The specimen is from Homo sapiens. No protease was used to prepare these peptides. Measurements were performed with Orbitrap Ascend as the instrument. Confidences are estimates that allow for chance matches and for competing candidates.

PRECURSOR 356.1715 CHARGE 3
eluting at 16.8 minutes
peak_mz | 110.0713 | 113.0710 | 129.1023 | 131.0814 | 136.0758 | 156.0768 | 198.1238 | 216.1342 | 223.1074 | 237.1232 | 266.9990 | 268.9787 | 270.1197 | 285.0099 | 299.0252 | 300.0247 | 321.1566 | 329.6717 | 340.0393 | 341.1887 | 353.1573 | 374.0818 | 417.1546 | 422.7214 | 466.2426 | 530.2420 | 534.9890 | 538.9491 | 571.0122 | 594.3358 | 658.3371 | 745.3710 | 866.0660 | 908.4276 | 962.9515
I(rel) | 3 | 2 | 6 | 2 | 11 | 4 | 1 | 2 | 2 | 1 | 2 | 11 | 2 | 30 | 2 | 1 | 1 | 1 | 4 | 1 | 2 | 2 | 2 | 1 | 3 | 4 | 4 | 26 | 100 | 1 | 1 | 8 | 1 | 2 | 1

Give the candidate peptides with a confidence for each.
GTYSKIM(ox)NH (confidence 0.99)

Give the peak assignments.
* 110.0713 = imm. H
* 131.0814 = a2
* 136.0758 = imm. Y
* 156.0768 = y1
* 270.1197 = y2
* 321.1566 = y5-NH3++
* 329.6717 = y5++
* 353.1573 = y3-CH4SO
* 417.1546 = y3
* 466.2426 = y4-CH4SO
* 530.2420 = y4
* 594.3358 = y5-CH4SO
* 658.3371 = y5
* 745.3710 = y6
* 908.4276 = y7